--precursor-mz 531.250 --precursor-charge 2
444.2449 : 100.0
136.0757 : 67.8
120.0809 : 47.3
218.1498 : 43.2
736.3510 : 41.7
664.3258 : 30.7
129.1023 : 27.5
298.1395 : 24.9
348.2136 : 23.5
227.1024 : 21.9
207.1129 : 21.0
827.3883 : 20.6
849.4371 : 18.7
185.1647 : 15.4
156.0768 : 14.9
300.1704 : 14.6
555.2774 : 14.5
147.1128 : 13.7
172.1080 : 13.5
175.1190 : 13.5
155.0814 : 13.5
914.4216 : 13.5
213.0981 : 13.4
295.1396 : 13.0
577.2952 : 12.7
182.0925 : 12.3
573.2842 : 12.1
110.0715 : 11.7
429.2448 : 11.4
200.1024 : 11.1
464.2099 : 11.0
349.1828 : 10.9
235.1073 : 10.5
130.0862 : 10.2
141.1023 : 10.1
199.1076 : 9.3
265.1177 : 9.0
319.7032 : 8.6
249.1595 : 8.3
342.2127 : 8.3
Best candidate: FSYSLDSSR, 99%
Chemical formula: C46H68N12O17 | Calculated mass: 1060.4825 Da | Bond coverage: 7 of 8 | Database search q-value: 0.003 | Neutral mass: 1060.485 Da
Ions assigned:
  120.08 imm. F
  136.08 imm. Y
  175.12 y1+
  207.11 a2+
  235.11 b2+
  349.18 y3+
  464.21 y4+
  577.30 y5+
  664.33 y6+
  827.39 y7+
  914.42 y8+

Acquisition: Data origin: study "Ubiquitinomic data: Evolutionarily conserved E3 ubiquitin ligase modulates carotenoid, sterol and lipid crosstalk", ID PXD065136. The sample was obtained from Phaffia rhodozyma. Sample conditions: strain: CBS 6938; genotype: wild type; material: cells; time: 12 h culture; extract: K-ε-GG ubiquitin remnant peptide enrichment. Digestion: trypsin. Acquisition: HCD on Q Exactive HF-X.